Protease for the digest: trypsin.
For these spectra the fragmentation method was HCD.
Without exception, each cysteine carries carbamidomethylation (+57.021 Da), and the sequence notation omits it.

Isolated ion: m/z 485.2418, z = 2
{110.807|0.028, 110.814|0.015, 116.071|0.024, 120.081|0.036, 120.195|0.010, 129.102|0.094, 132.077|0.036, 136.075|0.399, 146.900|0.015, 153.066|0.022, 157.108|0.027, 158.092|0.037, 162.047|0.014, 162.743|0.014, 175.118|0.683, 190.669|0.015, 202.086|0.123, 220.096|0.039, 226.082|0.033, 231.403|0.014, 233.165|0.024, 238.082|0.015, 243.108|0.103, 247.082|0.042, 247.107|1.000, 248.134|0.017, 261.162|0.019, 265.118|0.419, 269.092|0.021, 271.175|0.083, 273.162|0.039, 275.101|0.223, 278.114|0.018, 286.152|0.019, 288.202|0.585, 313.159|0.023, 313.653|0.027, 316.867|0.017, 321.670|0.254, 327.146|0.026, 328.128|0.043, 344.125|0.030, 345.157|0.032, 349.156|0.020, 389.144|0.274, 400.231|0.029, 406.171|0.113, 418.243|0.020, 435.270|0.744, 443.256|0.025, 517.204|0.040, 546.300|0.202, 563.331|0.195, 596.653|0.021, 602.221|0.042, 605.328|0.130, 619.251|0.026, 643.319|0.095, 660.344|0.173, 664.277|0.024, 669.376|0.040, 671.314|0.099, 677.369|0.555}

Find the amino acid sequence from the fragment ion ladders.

The precursor, m/z 485.2418 with charge state 2+, has neutral mass 968.469 Da.

y ions in order from the C-terminus, measured from water plus a proton (19.018):
y1 175.118: +156.100 = R
y2 288.202: +113.084 = L/I
y3 435.270: +147.068 = F
y4 563.331: +128.061 = Q
y5 677.369: +114.038 = N
From the last y ion to the whole peptide (MH+): 292.11 = a gap that may be E + Y (this step gives no order)

Partial sequence: <gap 292.11>NQFLR. L = Leu or Ile.

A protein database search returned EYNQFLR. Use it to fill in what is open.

The gap of 292.11 is EY, calculated 292.106.
The peptide's calculated mass is 968.472 Da.

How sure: high, 99%
Peaks accounted for:
120.08	immonium F
136.08	immonium Y
157.11	y1-H2O
158.09	y1-NH3
175.12	y1
243.11	int(NQ)
265.12	a2
271.18	y2-NH3
275.10	b2-H2O
278.11	int(YN)
288.20	y2
389.14	b3-H2O
406.17	int(YNQ)
418.24	y3-NH3
435.27	y3
517.20	b4-H2O
546.30	y4-NH3
563.33	y4
660.34	y5-NH3
664.28	b5-H2O
677.37	y5